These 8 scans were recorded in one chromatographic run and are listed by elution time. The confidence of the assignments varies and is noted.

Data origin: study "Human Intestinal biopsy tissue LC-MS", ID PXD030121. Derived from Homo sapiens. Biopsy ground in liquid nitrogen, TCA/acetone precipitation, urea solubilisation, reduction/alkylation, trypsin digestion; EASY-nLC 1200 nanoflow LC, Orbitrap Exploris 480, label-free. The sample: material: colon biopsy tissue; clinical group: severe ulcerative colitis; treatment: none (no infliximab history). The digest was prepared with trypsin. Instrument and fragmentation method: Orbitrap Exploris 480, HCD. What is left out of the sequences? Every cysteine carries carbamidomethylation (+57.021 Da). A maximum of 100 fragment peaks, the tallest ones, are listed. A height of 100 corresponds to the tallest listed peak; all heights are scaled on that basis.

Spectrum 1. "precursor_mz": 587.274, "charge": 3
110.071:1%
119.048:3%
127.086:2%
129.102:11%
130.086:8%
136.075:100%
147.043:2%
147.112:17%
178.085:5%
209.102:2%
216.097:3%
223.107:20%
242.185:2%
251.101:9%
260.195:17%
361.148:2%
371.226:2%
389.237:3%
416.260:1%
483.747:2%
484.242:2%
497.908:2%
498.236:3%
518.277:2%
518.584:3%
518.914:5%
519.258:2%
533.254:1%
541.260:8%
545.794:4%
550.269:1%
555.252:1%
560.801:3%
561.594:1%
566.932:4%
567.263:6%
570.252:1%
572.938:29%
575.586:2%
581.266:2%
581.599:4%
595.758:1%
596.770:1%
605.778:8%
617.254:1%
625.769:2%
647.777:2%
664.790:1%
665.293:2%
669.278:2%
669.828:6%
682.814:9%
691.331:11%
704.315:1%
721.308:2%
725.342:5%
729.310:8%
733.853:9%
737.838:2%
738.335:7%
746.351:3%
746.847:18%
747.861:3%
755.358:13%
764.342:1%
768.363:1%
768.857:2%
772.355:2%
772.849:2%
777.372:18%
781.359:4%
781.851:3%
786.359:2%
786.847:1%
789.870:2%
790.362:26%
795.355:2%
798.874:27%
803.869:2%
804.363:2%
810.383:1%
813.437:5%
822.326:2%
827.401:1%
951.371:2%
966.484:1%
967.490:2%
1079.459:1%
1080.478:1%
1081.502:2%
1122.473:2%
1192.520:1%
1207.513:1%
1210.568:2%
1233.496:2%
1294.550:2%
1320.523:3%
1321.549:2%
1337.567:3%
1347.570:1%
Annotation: 147.11 = y1, 260.20 = y2, 389.24 = y3, 518.28 = y4, 810.38 = y6, 966.48 = y7, 483.75 = y7++, 1081.50 = y8, 541.26 = y8++, 605.78 = y9++, 691.33 = y10++, 755.36 = y11++, 798.87 = y12++, 251.10 = b2, 129.10 = y1-H2O, 130.09 = y1-NH3, 242.19 = y2-H2O, 371.23 = y3-H2O, 596.77 = y9-H2O++, 682.81 = y10-NH3++, 746.35 = y11-H2O++, 746.85 = y11-NH3++, 789.87 = y12-H2O++, 790.36 = y12-NH3++, 361.15 = b3-H2O, 223.11 = a2, 581.27 = prec-H2O+++, 581.60 = prec-NH3+++, 216.10 = SQ internal, 136.08 = immonium Y
Suggested sequence: YSQK(carb)EDRYEEEIK (good, 90%)
Protein: Tropomyosin alpha-1 chain (TPM1, P09493)
Taxon: Homo sapiens
Measured neutral mass: 1758.800 Da

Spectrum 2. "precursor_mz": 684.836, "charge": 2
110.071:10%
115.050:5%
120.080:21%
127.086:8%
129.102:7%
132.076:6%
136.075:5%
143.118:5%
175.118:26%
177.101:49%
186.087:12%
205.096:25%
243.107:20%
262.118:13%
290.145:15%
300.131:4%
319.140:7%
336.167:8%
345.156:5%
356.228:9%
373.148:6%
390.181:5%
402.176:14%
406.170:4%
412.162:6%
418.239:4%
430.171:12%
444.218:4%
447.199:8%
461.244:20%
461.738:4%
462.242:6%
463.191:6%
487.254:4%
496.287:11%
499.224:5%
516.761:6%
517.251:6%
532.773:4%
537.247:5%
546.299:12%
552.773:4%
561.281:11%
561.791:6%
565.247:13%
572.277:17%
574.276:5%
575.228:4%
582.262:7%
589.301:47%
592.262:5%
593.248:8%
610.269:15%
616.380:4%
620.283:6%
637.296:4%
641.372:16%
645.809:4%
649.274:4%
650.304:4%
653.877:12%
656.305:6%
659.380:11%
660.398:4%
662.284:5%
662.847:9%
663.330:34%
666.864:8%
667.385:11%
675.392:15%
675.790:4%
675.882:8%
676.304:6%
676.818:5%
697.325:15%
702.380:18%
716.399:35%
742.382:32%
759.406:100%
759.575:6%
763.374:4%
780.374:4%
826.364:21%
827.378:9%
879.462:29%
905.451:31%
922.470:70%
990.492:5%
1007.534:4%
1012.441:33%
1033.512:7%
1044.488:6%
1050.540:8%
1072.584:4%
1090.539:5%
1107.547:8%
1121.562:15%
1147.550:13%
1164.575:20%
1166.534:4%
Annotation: 175.12 = y1, 290.15 = y2, 461.24 = y3, 589.30 = y4, 702.38 = y5, 759.41 = y6, 922.47 = y7, 461.74 = y7++, 1050.54 = y8, 1107.55 = y9, 1164.58 = y10, 205.10 = b2, 262.12 = b3, 319.14 = b4, 447.20 = b5, 610.27 = b6, 780.37 = b8, 444.22 = y3-NH3, 572.28 = y4-NH3, 742.38 = y6-NH3, 905.45 = y7-NH3, 1033.51 = y8-NH3, 516.76 = y8-H2O++, 517.25 = y8-NH3++, 1090.54 = y9-NH3, 1147.55 = y10-NH3, 574.28 = y10-NH3++, 430.17 = b5-NH3, 649.27 = b7-H2O, 177.10 = a2, 582.26 = a6, 115.05 = GG internal, 186.09 = GQ internal, 243.11 = GGQ internal, 406.17 = GGQY internal, 120.08 = immonium F, 136.08 = immonium Y
Suggested sequence: GFGGQYGIQK(carb)DR (good, 90%)
Protein: Hematopoietic lineage cell-specific protein (HCLS1, P14317)
Taxon: Homo sapiens
Measured neutral mass: 1367.657 Da

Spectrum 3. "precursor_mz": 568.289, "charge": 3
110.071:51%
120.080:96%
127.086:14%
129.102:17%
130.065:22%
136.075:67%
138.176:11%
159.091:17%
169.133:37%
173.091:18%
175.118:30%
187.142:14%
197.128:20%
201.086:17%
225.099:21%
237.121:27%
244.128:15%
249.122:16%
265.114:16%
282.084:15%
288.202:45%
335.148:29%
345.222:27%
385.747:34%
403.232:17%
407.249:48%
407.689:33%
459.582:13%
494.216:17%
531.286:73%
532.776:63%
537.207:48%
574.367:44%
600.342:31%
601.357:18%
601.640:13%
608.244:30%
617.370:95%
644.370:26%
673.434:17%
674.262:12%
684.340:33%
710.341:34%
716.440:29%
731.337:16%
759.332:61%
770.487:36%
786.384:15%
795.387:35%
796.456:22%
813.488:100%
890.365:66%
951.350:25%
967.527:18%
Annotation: 175.12 = y1, 345.22 = y3, 617.37 = y5, 716.44 = y6, 813.49 = y7, 407.25 = y7++, 201.09 = b2, 759.33 = b6, 890.37 = b7, 494.22 = b8++, 600.34 = y5-NH3, 796.46 = y7-NH3, 173.09 = a2, 731.34 = a6, 159.09 = immonium W
Suggested sequence: AEDKEWMPVTK(carb)LGR (good, 90%)
Protein: Small ribosomal subunit protein uS5 (RPS2, P15880)
Taxon: Homo sapiens
Measured neutral mass: 1701.845 Da

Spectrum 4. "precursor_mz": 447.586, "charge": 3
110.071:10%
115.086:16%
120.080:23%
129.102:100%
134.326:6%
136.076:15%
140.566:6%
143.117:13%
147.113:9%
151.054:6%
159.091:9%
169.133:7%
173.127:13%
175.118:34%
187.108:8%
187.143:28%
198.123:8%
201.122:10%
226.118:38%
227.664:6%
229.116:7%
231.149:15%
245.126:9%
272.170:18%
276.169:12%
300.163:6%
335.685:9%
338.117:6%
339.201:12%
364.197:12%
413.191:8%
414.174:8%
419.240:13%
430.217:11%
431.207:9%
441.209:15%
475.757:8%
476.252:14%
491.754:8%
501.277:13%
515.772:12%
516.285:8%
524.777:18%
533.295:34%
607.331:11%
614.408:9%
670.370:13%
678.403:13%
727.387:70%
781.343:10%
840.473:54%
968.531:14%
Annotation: 175.12 = y1, 272.17 = y2, 419.24 = y3, 516.29 = y4, 300.16 = y5++, 670.37 = y6, 335.69 = y6++, 727.39 = y7, 364.20 = y7++, 840.47 = y8, 968.53 = y9, 533.30 = y10++, 276.17 = b2, 501.28 = b4, 475.76 = y9-H2O++, 476.25 = y9-NH3++, 524.78 = y10-NH3++, 198.12 = PQ-CO internal, 226.12 = PQ internal, 245.13 = FP internal, 339.20 = PQL internal, 120.08 = immonium F
Suggested sequence: KFPQLGAT(-h2o)PFPR (good, 90%)
Protein: PML-RARA-regulated adapter molecule 1 (PRAM1, Q96QH2)
Taxon: Homo sapiens
Measured neutral mass: 1339.736 Da

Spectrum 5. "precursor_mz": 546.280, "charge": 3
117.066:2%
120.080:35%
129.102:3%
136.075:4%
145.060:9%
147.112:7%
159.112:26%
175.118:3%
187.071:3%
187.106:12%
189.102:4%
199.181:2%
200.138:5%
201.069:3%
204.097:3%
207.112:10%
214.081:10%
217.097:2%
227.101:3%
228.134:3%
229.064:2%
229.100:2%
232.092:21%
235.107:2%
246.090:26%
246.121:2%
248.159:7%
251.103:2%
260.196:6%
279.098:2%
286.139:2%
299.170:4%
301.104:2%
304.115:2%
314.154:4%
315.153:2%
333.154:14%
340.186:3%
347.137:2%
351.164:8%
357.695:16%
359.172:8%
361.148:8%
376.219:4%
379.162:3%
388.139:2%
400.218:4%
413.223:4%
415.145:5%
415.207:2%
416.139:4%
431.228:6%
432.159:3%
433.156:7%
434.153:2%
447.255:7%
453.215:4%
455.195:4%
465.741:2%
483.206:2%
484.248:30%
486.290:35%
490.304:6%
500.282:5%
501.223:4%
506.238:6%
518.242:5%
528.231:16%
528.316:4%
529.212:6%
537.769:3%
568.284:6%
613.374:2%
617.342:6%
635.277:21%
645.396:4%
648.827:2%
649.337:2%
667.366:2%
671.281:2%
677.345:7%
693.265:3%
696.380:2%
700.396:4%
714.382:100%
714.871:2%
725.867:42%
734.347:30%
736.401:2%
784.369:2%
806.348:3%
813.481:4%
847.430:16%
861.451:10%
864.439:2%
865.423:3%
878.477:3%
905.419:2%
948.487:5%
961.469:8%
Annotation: 147.11 = y1, 248.16 = y2, 376.22 = y3, 447.26 = y4, 645.40 = y6, 648.83 = y12++, 677.35 = y13++, 725.87 = y14++, 484.25 = y14+++, 187.11 = b2, 129.10 = y1-H2O, 528.32 = y5-H2O, 483.21 = b5-H2O, 159.11 = a2
Suggested sequence: SVPGCEGVALVVAQTK, carrying a sodium ion in place of a proton (+21.982 Da) at an undetermined site (good, 90%)
Protein: IgGFc-binding protein (FCGBP, Q9Y6R7)
Taxon: Homo sapiens
Measured neutral mass: 1635.818 Da

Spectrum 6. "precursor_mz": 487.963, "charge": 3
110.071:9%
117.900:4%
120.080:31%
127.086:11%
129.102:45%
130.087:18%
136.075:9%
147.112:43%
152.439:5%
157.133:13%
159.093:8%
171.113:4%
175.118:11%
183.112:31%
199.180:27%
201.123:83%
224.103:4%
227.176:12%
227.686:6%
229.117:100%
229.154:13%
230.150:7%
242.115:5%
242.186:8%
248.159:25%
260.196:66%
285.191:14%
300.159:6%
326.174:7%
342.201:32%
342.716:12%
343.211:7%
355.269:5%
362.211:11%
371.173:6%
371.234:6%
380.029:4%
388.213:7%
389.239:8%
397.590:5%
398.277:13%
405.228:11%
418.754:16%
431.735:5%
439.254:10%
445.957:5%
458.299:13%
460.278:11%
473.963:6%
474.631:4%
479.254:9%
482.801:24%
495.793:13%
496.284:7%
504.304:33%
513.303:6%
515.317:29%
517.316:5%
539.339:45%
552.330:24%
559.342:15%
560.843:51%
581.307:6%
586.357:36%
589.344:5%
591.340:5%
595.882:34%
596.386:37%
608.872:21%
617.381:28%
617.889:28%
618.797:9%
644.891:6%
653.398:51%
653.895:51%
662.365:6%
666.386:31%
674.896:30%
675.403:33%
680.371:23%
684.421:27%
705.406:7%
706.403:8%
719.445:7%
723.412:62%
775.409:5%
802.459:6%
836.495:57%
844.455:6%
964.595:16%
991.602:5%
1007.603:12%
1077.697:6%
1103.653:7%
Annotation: 147.11 = y1, 248.16 = y2, 458.30 = y4, 515.32 = y5, 586.36 = y6, 723.41 = y7, 362.21 = y7++, 836.50 = y8, 418.75 = y8++, 1007.60 = y9, 504.30 = y9++, 560.84 = y10++, 617.38 = y11++, 674.90 = y12++, 229.12 = b2, 342.20 = b3, 129.10 = y1-H2O, 130.09 = y1-NH3, 230.15 = y2-H2O, 705.41 = y7-H2O, 495.79 = y9-NH3++, 1103.65 = y10-NH3, 552.33 = y10-NH3++, 608.87 = y11-NH3++, 666.39 = y12-NH3++, 201.12 = a2, 199.18 = IL-CO internal, 227.18 = IL internal, 285.19 = LK(carb) internal, 398.28 = ILK(carb) internal, 513.30 = DILK(carb) internal, 110.07 = immonium H, 675.40 = y12++ 13C
Suggested sequence: LDILK(carb)IHAGPITK (good, 90%)
Protein: 26S proteasome regulatory subunit 10B (PSMC6, P62333)
Taxon: Homo sapiens
Measured neutral mass: 1460.867 Da

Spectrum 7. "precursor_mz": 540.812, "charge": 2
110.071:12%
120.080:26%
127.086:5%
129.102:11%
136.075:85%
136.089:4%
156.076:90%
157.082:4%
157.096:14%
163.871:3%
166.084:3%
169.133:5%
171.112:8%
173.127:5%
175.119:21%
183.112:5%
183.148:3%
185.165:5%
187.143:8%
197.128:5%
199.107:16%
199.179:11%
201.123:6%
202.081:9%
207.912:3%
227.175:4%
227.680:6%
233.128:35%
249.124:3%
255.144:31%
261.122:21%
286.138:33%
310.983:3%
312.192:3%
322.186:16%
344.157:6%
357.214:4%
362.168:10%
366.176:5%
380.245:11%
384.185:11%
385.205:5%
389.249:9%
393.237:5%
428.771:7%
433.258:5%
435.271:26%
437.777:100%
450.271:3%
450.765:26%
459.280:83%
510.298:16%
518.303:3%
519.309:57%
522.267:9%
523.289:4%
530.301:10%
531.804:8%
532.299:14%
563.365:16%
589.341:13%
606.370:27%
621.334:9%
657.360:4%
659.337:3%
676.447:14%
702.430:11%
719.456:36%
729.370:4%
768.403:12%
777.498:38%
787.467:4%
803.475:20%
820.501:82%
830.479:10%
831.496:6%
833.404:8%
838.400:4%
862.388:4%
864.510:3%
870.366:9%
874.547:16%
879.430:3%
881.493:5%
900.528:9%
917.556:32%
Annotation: 175.12 = y1, 322.19 = y2, 435.27 = y3, 606.37 = y4, 719.46 = y5, 820.50 = y6, 917.56 = y7, 459.28 = y7++, 261.12 = b2, 362.17 = b3, 589.34 = y4-NH3, 702.43 = y5-NH3, 803.48 = y6-NH3, 900.53 = y7-NH3, 450.27 = y7-H2O++, 450.77 = y7-NH3++, 344.16 = b3-H2O, 233.13 = a2, 531.80 = prec-H2O++, 532.30 = prec-NH3++, 171.11 = PT-CO internal, 199.11 = PT internal, 312.19 = PTL internal, 120.08 = immonium F, 136.08 = immonium Y
Suggested sequence: YPTLK(carb)LFR (tentative, 45%); else YPTLK(carb)IFR (tentative, 45%)
The sequence fits with Ile and with Leu.
Measured neutral mass: 1079.609 Da

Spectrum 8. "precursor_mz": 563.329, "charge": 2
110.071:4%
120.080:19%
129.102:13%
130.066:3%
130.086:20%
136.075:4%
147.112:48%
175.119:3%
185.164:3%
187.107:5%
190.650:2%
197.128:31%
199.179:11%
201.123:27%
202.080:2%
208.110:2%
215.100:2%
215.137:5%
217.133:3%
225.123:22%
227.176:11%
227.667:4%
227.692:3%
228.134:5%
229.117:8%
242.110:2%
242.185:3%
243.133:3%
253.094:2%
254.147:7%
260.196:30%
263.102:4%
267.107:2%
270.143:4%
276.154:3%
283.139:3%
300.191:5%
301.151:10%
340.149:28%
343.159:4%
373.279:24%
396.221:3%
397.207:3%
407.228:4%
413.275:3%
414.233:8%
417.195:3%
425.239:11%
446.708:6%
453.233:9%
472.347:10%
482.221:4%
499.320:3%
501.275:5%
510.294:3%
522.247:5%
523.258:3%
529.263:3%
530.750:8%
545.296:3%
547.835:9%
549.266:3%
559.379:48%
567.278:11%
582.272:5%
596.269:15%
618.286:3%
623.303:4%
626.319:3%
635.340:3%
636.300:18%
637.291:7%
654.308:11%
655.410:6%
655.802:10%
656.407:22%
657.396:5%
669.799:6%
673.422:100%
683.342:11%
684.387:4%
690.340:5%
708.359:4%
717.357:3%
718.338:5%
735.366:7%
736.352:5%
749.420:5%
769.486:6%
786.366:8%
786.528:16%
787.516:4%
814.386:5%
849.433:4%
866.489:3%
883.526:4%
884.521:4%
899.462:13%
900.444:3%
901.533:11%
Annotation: 147.11 = y1, 260.20 = y2, 373.28 = y3, 472.35 = y4, 559.38 = y5, 673.42 = y6, 901.53 = y8, 225.12 = b2, 340.15 = b3, 453.23 = b4, 567.28 = b5, 654.31 = b6, 129.10 = y1-H2O, 130.09 = y1-NH3, 242.19 = y2-H2O, 655.41 = y6-H2O, 769.49 = y7-NH3, 883.53 = y8-H2O, 549.27 = b5-H2O, 636.30 = b6-H2O, 735.37 = b7-H2O, 736.35 = b7-NH3, 849.43 = b8-NH3, 197.13 = a2, 425.24 = a4, 187.11 = SV internal, 199.18 = LL-CO internal, 201.12 = LD-CO internal, 202.08 = NS internal, 227.18 = LL internal, 228.13 = LN internal, 229.12 = LD internal, 283.14 = NSV-H2O internal, 300.19 = SVL internal, 301.15 = NSV internal, 343.16 = DLN internal, 413.28 = SVLL internal, 414.23 = LNSV internal, 884.52 = y8-H2O 13C
Suggested sequence: (pyro)-ELDLNSVLLK (fair, 75%); else none of these (speculative, 25%)
Measured neutral mass: 1124.643 Da